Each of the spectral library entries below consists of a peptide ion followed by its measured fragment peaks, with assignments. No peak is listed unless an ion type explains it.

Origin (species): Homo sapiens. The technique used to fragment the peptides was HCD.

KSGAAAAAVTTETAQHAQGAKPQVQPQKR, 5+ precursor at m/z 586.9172
628.341 = 100 "b8+"; 980.563 = 87 "y8+"
557.305 = 58 "b7+"; 528.327 = 46 "y4+"
486.268 = 34 "b6+"; 490.786 = 34 "y8++"
786.940 = 33 "y14++"; 110.072 = 32 "H immonium"
718.410 = 31 "y13++"; 226.119 = 31 "int(PQ)"
175.120 = 29 "y1+"; 755.453 = 27 "y6+"
203.103 = 26 "int(TT)"; 656.383 = 26 "y5+"
185.092 = 24 "int(TT-H2O)"; 727.411 = 24 "b9+"
701.704 = 23 "y19+++"; 625.009 = 21 "y17+++"
735.389 = 20 "y20+++"; 674.382 = 16 "y12-NH3++"
524.964 = 15 "y14+++"; 231.098 = 14 "int(TE)"
668.027 = 14 "y18+++"; 415.234 = 12 "b5+"
937.011 = 11 "y17++"; 554.830 = 10 "y9++"
618.861 = 10 "y11++"; 337.160 = 10 "int(AQH)"
842.953 = 9 "y15-NH3++ 13C"; 682.889 = 9 "y12++"
886.475 = 9 "y16++"; 883.500 = 9 "y7+"
101.071 = 9 "Q immonium"; 850.959 = 9 "y15++"
314.674 = 9 "b8++"; 102.056 = 8 "E immonium"
279.155 = 8 "b7++"; 511.296 = 8 "y4-NH3+"
200.103 = 8 "int(AQ)"; 257.124 = 8 "int(AQG)"
209.104 = 8 "int(HA)"; 325.186 = 7 "int(PQV)"
287.133 = 7 "int(SGAA)"; 198.124 = 7 "b2-H2O+"
201.124 = 7 "int(VT)"; 842.449 = 7 "y15-NH3++"
810.442 = 6 "b10-H2O+"; 610.325 = 6 "b8-H2O+"
591.325 = 6 "y16+++"; 214.118 = 6 "int(AAA)"
354.214 = 6 "int(KPQ)"; 213.088 = 6 "int(TE-H2O)"
183.113 = 6 "int(VT-H2O)"; 173.129 = 6 "int(VT-CO)"
200.139 = 6 "int(AK)"; 271.140 = 6 "int(GAAA)"
699.410 = 5 "a9+"; 963.538 = 5 "y8-NH3+"
600.346 = 5 "a8+"; 468.263 = 4 "b6-H2O+"
539.292 = 3 "b7-H2O+"; 778.425 = 3 "y14-NH3++"
Est. probability: 99%

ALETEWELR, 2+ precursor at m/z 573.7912
157.133 = 100 "a2+"; 962.453 = 94 "y7+"
833.413 = 74 "y6+"; 185.128 = 56 "b2+"
603.322 = 47 "y4+"; 288.202 = 42 "y2+"
944.441 = 28 "y7-H2O+"; 732.366 = 28 "y5+"
417.245 = 22 "y3+"; 175.119 = 21 "y1+"
215.138 = 19 "int(LE-CO)"; 213.086 = 9 "int(ET-H2O)"
314.170 = 7 "b3+"; 243.133 = 6 "int(LE)"
714.358 = 5 "y5-H2O+"; 159.091 = 5 "W immonium"
231.097 = 5 "int(ET)"; 271.175 = 3 "y2-NH3+"
158.092 = 3 "y1-NH3+"; 316.129 = 3 "int(EW)"
529.264 = 2 "y8-H2O++"; 415.218 = 2 "b4+"
815.406 = 2 "y6-H2O+"; 397.207 = 2 "b4-H2O+"
472.727 = 2 "y7-H2O++"; 203.102 = 2 "int(ET-CO)"
Est. probability: 99%

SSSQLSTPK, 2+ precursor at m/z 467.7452
545.329 = 100 "y5+"; 244.165 = 88 "y2+"
760.422 = 69 "y7+"; 147.076 = 51 "a2+"
175.071 = 47 "b2+"; 216.098 = 34 "int(SQ)"
432.246 = 34 "y4+"; 345.213 = 31 "y3+"
656.360 = 29 "y6-NH3+"; 673.385 = 23 "y6+"
226.154 = 20 "y2-H2O+"; 414.236 = 19 "y4-H2O+"
147.113 = 17 "y1+"; 129.102 = 17 "y1-H2O+"
157.061 = 10 "b2-H2O+"; 198.086 = 9 "int(SQ-H2O)"
244.093 = 7 "b3-H2O+"; 328.190 = 5 "y3-NH3+"
130.087 = 3 "y1-NH3+"
Est. probability: 99%

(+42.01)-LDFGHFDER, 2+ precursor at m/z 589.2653
304.161 = 100 "y2+"; 120.081 = 37 "F immonium"
175.119 = 29 "y1+"; 110.072 = 29 "H immonium"
760.333 = 27 "y6+"; 566.254 = 19 "y4+"
128.107 = 18 "a1+"; 156.101 = 14 "b1+"
352.160 = 12 "y5++"; 907.400 = 11 "y7+"
703.320 = 11 "y5+"; 457.183 = 11 "int(DFGH)"
271.129 = 10 "b2+"; 419.188 = 10 "y3+"
195.087 = 9 "int(GH)"; 400.160 = 9 "int(HFD)"
1022.430 = 6 "y8+"; 342.157 = 6 "int(FGH)"
380.672 = 4 "y6++"; 874.368 = 4 "b7+"
454.204 = 4 "y7++"; 167.092 = 4 "int(GH-CO)"
612.278 = 4 "b5+"; 287.134 = 3 "y2-NH3+"
158.092 = 3 "y1-NH3+"; 286.151 = 3 "y2-H2O+"
401.170 = 3 "y3-H2O+"; 390.202 = 2 "a3+"
511.724 = 2 "y8++"; 112.087 = 2 "R-NH3 immonium"
157.107 = 1 "y1-H2O+"
Est. probability: 99%

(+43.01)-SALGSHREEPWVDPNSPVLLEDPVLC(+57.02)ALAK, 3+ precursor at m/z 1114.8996
754.351 = 100 "b13++"; 871.511 = 88 "y8+"
1507.698 = 87 "b13+"; 1010.466 = 52 "b9+"
1538.875 = 50 "y14+ 13C"; 1228.669 = 49 "y11+"
986.537 = 40 "y9+"; 1537.874 = 40 "y14+"
1341.748 = 39 "y12+"; 1392.665 = 35 "b12+"
903.920 = 31 "b16++ 13C"; 299.137 = 31 "int(PNS)"
919.006 = 28 "y17++ 13C"; 129.103 = 28 "y1-H2O+"
1001.479 = 26 "b18++"; 894.910 = 25 "b16-NH3++"
903.414 = 24 "b16++"; 918.505 = 23 "y17++"
1836.008 = 21 "y17+"; 696.838 = 21 "b12++"
1058.015 = 20 "b19++"; 1490.668 = 18 "b13-NH3+"
675.386 = 17 "y6+"; 647.304 = 17 "b11++"
562.303 = 17 "y5+"; 769.936 = 17 "y14++ 13C"
894.412 = 16 "b16-H2O++"; 860.403 = 15 "b15++ 13C"
1293.600 = 15 "b11+"; 218.150 = 15 "y2+"
147.113 = 15 "y1+"; 1158.609 = 14 "y21-NH3++"
769.438 = 14 "y14++"; 1236.600 = 14 "b22++"
667.367 = 14 "int(PVLLED)"; 554.266 = 14 "b10++"
498.237 = 14 "int(PWVD)"; 184.072 = 14 "b2-H2O+"
1106.059 = 14 "b20-NH3++"; 881.424 = 14 "b8+"
159.092 = 13 "W immonium"; 310.213 = 13 "int(PVL)"
1049.508 = 12 "b19-NH3++"; 859.901 = 12 "b15++"
Est. probability: 99%